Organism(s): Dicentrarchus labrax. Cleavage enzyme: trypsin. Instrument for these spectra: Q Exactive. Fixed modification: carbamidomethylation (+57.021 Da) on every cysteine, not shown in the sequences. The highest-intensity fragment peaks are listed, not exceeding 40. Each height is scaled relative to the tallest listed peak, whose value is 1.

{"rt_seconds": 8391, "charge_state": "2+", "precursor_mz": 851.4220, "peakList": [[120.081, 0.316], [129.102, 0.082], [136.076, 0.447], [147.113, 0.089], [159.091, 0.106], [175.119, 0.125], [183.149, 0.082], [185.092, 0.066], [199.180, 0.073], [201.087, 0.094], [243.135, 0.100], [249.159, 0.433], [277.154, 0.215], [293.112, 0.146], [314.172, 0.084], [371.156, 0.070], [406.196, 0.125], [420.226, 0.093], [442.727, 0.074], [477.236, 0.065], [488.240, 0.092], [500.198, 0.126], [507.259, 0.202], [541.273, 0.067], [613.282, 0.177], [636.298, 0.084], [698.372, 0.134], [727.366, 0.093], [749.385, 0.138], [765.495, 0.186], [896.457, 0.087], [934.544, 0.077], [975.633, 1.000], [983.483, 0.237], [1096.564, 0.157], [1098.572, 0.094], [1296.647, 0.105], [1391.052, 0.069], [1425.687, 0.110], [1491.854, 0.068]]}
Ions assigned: 120.081: F immonium, 129.102: y1-H2O, 136.076: Y immonium, 147.113: y1, 201.087: internal-EA, 243.135: internal-EL, 249.159: a2, 277.154: b2, 293.112: internal-YE, 314.172: internal-AEL, 406.196: b3, 420.226: y3, 477.236: b4, 507.259: y4, 636.298: y5, 749.385: y6, 896.457: y7, 983.483: y8, 1096.564: y9, 1296.647: y11, 1425.687: y12
Call: IYEAELSFLESCLK - 99%
PTMs: only the fixed ones
Formula: C77H120N16O25S
Monoisotopic mass: 1700.8331 Da
Precursor mass error: -2.2 ppm
Explained intensity: 55%
Backbone bonds with an ion: 11 of 13
Protein match: Geranylgeranyl transferase type-2 subunit alpha (rabggta, A0A8C4EZY7)
Position in protein: 88-101
Observed mass: 1700.829 Da